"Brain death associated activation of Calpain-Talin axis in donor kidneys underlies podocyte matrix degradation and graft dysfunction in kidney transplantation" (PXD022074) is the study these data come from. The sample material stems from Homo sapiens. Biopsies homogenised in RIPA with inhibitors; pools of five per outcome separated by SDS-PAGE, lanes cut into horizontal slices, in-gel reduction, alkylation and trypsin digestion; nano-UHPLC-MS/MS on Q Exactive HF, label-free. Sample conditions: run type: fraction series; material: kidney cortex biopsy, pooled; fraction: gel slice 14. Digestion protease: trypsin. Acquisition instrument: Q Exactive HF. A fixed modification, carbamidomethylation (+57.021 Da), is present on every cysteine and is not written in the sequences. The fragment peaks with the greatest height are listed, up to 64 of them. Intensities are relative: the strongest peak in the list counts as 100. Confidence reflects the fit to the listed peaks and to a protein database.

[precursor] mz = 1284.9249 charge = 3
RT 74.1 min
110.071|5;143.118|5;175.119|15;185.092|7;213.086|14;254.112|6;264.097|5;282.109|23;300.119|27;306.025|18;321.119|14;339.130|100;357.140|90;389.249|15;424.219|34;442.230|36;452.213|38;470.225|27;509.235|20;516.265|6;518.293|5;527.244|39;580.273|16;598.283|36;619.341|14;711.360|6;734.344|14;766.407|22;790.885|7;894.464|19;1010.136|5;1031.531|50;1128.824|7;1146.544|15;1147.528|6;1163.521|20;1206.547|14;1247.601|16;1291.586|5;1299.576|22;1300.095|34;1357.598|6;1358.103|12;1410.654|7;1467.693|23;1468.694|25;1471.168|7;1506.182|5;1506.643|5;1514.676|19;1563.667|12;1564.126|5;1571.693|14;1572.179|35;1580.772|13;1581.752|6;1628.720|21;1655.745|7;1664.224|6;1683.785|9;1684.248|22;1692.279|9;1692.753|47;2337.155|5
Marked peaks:
175.12,y1 +R
389.25,y3 +LT
518.29,y4 +E
619.34,y5 +T
766.41,y6 +F
894.46,y7 +Q
1031.53,y8 +H
516.27,y8^2
1146.54,y9 +D
1247.60,y10 +T
1410.65,y11 +Y
1467.69,y12 +G
734.34,y12^2
1580.77,y13 +L
790.89,y13^2
1206.55,y20^2
1299.58,y21^2 +W
1571.69,y26^2
1692.28,y29^2 +GAI
213.09,b2 +(+26)-EG
300.12,b3 +S
357.14,b4 +G
470.23,b5 +I
527.24,b6 +G
598.28,b7 +A
711.36,b8 +I
282.11,b3-H2O
339.13,b4-H2O
452.21,b5-H2O
509.24,b6-H2O
580.27,b7-H2O
185.09,a2
442.23,a5
110.07,Imm-H
1468.69,y12 isotope
Candidate: (+26)-EGSGIGAIDSNLDWSHNFTNMLGYTDHQFTELTR (90%)
Mods: an acetaldehyde adduct on the N-terminus | Precursor mass error: +1.1 ppm | Matched intensity: 68% | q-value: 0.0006 | Protein match: Citrate synthase, mitochondrial (CS, O75390) | Neutral mass: 3851.753 Da | Stretches of unproven order: E1-G2, D9-D13, S15-M21, L32-T33